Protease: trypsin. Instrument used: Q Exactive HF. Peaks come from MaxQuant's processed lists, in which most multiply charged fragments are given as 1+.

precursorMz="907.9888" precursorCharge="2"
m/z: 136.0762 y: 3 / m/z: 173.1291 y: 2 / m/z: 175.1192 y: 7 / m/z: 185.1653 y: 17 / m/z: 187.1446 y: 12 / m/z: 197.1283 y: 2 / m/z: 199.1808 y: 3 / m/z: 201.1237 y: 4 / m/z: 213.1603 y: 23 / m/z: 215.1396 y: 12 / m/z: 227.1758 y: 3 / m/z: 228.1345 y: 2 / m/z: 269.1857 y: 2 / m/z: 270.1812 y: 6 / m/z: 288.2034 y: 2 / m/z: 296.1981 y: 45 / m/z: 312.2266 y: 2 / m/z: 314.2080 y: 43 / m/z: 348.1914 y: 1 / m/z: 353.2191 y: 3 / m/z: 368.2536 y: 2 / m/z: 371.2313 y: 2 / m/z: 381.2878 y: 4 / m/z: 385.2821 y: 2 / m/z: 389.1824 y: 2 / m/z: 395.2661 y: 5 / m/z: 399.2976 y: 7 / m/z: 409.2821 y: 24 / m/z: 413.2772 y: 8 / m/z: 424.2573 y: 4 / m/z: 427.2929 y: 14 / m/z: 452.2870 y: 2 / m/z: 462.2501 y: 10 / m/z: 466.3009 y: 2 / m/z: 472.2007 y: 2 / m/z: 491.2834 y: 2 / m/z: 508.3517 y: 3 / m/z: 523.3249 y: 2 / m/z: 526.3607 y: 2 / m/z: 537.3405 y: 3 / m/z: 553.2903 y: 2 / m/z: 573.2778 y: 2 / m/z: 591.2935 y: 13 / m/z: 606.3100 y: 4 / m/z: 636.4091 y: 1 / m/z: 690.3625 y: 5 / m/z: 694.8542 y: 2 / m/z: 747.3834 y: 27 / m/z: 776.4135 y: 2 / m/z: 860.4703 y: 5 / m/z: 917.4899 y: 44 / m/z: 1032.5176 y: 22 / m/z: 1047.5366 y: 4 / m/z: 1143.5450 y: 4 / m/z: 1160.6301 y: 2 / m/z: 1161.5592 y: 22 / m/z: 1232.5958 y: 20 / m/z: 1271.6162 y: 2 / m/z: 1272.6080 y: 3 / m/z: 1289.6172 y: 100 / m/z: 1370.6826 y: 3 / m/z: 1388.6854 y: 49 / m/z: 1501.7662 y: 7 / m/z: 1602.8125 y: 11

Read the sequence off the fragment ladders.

Given a precursor m/z of 907.9888 and a charge of 2+, the neutral mass equals 1813.963 Da.

y ladder from the C-terminus, baseline water + proton = 19.018:
y1 175.1192: +156.1014 = R
y2 288.2034: +113.0842 = L/I
y ion 462.2501: +174.0467 = possibly S + S
y ion 591.2935: +129.0434 = E
y ion 690.3625: +99.0690 = V
y ion 747.3834: +57.0209 = G
y ion 860.4703: +113.0869 = L/I
y ion 917.4899: +57.0196 = G
y ion 1032.5176: +115.0277 = D
y ion 1161.5592: +129.0416 = E
y ion 1232.5958: +71.0366 = A
y ion 1289.6172: +57.0214 = G
y ion 1388.6854: +99.0682 = V
y ion 1501.7662: +113.0808 = L/I
y ion 1602.8125: +101.0463 = T
Subtracting the last y ion from MH+: 212.16 = a gap that may be L/I + V (this step gives no order)

b ions in order from the N-terminus, measured from a proton (1.007):
b2 213.1603: +212.1530 = a gap that may be L/I + V (this step gives no order)
b3 314.2080: +101.0477 = T
b4 427.2929: +113.0849 = L/I
b5 526.3607: +99.0678 = V

Partial sequence: (212.1530 Da)TLVGAEDGLGVE(174.0467 Da)LR. L = Leu or Ile.

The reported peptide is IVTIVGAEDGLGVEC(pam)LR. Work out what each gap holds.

212.1530: IV, 212.152 by calculation
174.0467: C(pam), 174.046 by calculation
The whole peptide comes to 1813.961 Da, against 1813.963 measured.

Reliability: good
Marked peaks: y1 (175.12), y2 (288.20), y3 (462.25), y4 (591.29), y5 (690.36), y6 (747.38), y7 (860.47), y8 (917.49), y9 (1032.52), y10 (1161.56), y11 (1232.60), y12 (1289.62), y13 (1388.69), y14 (1501.77), y15 (1602.81), b2 (213.16), b3 (314.21), b4 (427.29), b5 (526.36), y4-H2O (573.28), y10-H2O (1143.55), y12-H2O (1271.62), y13-H2O (1370.68), b3-H2O (296.20), b4-H2O (409.28), b5-H2O (508.35), b7-H2O (636.41), a2 (185.17), a4 (399.30), internal-VT-CO (173.13), internal-TI-CO (187.14), internal-TI-H2O (197.13), internal-VT (201.12), internal-TI (215.14), internal-VGA (228.13), internal-IVG (270.18), internal-TIVG (371.23), internal-VTIV (413.28)